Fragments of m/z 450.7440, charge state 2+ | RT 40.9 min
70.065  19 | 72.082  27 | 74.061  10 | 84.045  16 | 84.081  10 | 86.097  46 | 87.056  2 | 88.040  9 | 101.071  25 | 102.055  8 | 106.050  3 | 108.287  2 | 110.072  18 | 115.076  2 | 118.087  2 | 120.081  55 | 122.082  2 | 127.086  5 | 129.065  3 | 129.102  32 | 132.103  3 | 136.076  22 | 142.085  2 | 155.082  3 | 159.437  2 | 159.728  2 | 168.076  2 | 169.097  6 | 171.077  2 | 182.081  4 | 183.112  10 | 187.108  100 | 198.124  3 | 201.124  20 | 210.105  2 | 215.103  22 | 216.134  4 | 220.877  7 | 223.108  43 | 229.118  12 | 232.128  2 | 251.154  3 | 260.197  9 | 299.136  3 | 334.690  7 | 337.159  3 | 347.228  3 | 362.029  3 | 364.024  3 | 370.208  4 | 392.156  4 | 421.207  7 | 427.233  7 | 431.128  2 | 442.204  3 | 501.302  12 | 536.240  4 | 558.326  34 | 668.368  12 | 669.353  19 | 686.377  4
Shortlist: {"DVQGPGSKL": 0.99}
Modified residues: none | Elemental formula: C38H65N11O14 | Theoretical neutral mass: 899.4712 Da | Precursor mass error: +2.4 ppm | Intensity explained: 57% | Protein: Neuroblast differentiation-associated protein AHNAK (AHNAK, Q09666) | Neutral mass: 899.473 Da | Order not fixed by the main ion series: D1-V2, P5-G6
Peak assignments: imm P 70.07, imm V 72.08, imm Q-NH3 84.05, imm K-NH3 84.08, imm L/I 86.10, a1 88.04, imm Q 101.07, int(GP-CO) 127.09, y1 132.10, int(GP) 155.08, a2 187.11, int(SK-H2O) 198.12, b2 215.10, int(SK) 216.13, y5++ 251.15, y2 260.20, int(GPGS) 299.14, y7-H2O++ 334.69, y3 347.23, int(PGSK) 370.21, y5 501.30, b6-H2O 536.24, y6 558.33, y7-H2O 668.37, y7-NH3 669.35, y7 686.38

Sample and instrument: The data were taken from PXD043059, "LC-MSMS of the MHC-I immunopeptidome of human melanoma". Taxonomy: Homo sapiens. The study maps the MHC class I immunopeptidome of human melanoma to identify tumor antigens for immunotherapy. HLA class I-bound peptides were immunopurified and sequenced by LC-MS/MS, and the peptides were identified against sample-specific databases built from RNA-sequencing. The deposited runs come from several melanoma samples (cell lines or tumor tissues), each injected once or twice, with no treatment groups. Recorded for this sample: extract: MHC class I immunoprecipitated peptides. Take into account that no protease digestion was applied to these peptides. Source instrument: orbitrap.